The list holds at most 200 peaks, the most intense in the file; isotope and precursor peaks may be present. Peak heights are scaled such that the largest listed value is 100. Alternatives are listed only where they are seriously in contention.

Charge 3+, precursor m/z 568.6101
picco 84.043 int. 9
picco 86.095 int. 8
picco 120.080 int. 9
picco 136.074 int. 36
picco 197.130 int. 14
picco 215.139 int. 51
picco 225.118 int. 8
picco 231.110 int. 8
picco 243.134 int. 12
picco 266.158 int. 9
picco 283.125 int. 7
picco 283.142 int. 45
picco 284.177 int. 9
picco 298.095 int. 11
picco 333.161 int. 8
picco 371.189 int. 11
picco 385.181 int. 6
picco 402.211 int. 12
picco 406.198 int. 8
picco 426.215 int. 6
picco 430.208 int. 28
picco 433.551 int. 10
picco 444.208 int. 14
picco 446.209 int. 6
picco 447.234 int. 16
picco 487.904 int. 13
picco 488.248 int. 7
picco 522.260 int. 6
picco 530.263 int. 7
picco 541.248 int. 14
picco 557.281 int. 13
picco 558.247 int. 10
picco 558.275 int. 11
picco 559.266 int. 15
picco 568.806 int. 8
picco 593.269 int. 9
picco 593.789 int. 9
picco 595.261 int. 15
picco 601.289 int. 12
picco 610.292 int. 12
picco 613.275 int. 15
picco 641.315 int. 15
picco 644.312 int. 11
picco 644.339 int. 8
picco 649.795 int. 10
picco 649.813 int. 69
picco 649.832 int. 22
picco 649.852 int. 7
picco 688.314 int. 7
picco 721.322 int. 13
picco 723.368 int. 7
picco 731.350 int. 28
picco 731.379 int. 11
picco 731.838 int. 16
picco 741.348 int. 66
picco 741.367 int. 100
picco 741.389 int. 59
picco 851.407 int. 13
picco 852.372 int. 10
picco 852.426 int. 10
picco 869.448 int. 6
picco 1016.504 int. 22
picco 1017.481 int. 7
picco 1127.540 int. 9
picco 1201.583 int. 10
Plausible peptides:
#1 EIYPGQFQPSLC(+57.02)HK, near certain
Formula: C77H114N20O22S
Theoretical neutral mass: 1702.8137 Da
Cleavages seen: 9 of 13
Taxon: Homo sapiens
Measured neutral mass: 1702.808 Da
Peaks accounted for: [(284.177, "y2"), (444.208, "y3"), (557.281, "y4"), (644.312, "y5"), (741.367, "y6"), (371.189, "y6^2"), (1016.504, "y8"), (1201.583, "y10"), (601.289, "y10^2"), (649.813, "y11^2"), (433.551, "y11^3"), (731.350, "y12^2"), (487.904, "y12^3"), (243.134, "b2"), (406.198, "b3"), (723.368, "y6-H2O"), (851.407, "y7-H2O"), (426.215, "y7-H2O^2"), (1127.540, "y9-NH3"), (641.315, "y11-NH3^2"), (215.139, "a2"), (283.142, "internal PGQ"), (298.095, "internal C(+57.02)H"), (430.208, "internal PGQF"), (595.261, "internal PSLC(+57.02)H"), (84.043, "imm E-H2O"), (86.095, "imm L/I"), (120.080, "imm F"), (136.074, "imm Y")]

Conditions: The sample comes from Homo sapiens. Deep proteome profiling of a human induced pluripotent stem cell line by single-shot LC-MS/MS on a two-meter monolithic silica C18 capillary column without prefractionation. there are no experimental groups. Sample conditions: strain: 414C2 induced pluripotent stem cell line; material: cells. Protease for the digest: trypsin. These spectra were measured on TripleTOF 5600.